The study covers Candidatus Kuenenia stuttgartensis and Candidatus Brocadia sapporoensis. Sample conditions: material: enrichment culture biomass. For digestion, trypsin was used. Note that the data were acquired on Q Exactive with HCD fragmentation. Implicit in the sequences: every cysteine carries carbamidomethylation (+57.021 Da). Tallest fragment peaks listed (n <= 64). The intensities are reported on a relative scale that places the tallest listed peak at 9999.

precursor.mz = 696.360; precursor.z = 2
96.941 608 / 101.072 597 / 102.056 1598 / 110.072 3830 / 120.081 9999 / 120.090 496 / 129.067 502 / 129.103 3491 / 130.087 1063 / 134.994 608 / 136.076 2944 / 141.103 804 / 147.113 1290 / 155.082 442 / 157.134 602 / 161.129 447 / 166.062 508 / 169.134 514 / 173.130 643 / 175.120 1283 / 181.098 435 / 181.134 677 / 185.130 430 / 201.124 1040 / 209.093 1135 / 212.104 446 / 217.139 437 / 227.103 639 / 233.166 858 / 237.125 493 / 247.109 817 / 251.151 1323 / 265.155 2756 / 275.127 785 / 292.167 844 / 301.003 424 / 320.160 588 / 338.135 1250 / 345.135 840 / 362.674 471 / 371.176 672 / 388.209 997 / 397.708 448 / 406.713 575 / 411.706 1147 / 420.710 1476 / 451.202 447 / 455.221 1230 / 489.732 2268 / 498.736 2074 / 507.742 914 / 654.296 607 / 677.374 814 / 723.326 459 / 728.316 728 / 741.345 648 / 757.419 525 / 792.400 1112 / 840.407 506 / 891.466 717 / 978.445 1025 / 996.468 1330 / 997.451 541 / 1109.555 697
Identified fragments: [(120.08, "F immonium"), (110.07, "H immonium"), (265.16, "y2"), (498.74, "b9-H2O++"), (102.06, "E immonium"), (420.71, "b7++"), (996.47, "b9-H2O"), (251.15, "b2"), (455.22, "b8-H2O++"), (411.71, "b7-H2O++"), (201.12, "int(SL)"), (388.21, "b3"), (507.74, "b9++"), (275.13, "int(HH)"), (1109.56, "b10-H2O"), (371.18, "b6++"), (741.35, "b6"), (173.13, "int(SL-CO)"), (840.41, "b7"), (723.33, "b6-H2O")]
Putative peptide: IHHHESVSSLFV
Confidence in the match: 0.98
Competing matches: none
Elemental formula: C63H94N18O18
Protein: Ribose-phosphate pyrophosphokinase (PrsA, Q1Q7H2)
Position in protein: 311-322
Protein's organism: Kuenenia stuttgartiensis
Measured neutral mass: 1390.705 Da
Order not fixed by the main ion series: I1-H2, H4-S6, F11-V12